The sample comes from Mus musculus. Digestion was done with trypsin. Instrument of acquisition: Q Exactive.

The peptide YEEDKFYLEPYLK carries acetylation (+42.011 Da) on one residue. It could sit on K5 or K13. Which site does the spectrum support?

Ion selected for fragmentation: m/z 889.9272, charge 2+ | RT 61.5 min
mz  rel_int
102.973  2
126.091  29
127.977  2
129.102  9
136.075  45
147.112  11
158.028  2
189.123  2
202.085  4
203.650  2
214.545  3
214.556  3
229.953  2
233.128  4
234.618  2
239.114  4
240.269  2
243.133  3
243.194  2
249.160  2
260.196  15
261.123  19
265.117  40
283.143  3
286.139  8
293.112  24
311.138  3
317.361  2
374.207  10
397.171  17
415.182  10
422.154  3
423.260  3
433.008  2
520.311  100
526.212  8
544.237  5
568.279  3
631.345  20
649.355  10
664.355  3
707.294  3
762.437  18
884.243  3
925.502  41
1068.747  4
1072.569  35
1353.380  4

K5, not K13, is consistent with y4 at 520.311, y7 at 925.502 and y8 at 1072.569. The modification resides on K5; written in full, YEEDK[+42.0106]FYLEPYLK.

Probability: 0.99
Matched peaks: y4 520.311, imm Y 136.075, y7 925.502, a2 265.117, y8 1072.569, imm K(ac)-NH3 126.091, b2 293.112, y5-H2O 631.345, int(PY) 261.123, y6 762.437, int(EDK[+42.0106]-H2O) 397.171, y2 260.196, y1 147.112, int(EDK[+42.0106]) 415.182, y5 649.355, int(PYL) 374.207, y1-H2O 129.102, int(DK[+42.0106]) 286.139, int(PY-CO) 233.128, y3 423.260, b3 422.154, int(FY) 311.138, int(FY-CO) 283.143, int(LE) 243.133